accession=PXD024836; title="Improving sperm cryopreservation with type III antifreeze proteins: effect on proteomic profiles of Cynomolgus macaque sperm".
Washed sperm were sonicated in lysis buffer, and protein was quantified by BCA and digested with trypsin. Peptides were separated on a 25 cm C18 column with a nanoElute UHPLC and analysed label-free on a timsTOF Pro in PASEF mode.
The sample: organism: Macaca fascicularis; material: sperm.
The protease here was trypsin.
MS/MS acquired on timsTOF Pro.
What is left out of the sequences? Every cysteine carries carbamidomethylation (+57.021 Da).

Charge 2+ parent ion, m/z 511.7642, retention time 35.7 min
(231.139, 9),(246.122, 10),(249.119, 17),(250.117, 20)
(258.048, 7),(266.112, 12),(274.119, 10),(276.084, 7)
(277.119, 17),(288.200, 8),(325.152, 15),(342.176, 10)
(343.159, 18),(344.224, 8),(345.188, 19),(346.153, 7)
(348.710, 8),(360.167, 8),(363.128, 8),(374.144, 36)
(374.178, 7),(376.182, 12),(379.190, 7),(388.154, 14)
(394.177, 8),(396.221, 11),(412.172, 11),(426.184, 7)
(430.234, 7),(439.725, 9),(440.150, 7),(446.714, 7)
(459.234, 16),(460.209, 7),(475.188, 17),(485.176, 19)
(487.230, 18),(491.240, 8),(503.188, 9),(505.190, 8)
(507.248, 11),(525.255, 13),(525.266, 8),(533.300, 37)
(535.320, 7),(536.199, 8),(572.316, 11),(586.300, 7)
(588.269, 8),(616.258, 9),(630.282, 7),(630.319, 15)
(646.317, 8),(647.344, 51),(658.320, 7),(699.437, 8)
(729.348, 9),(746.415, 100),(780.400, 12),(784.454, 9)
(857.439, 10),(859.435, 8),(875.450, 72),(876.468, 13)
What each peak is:
m/z 533.300: y4
m/z 647.344: y5
m/z 746.415: y6
m/z 875.450: y7
m/z 277.119: b2
m/z 376.182: b3
m/z 630.319: y5-NH3
m/z 857.439: y7-H2O
m/z 249.119: a2
m/z 343.159: int(EVN)
m/z 374.144: int(VNC)
m/z 487.230: int(VNCL)
m/z 503.188: int(EVNC)
Sequence: FEVNCLIK (0.90)
PTMs: only the fixed ones
Formula: C46H75N11O13S
Monoisotopic mass: 1021.5267 Da
Share of listed intensity explained: 45%
Backbone bonds with an ion: 4 of 7
Neutral mass: 1021.514 Da
Order not fixed by the main ion series: C5-K8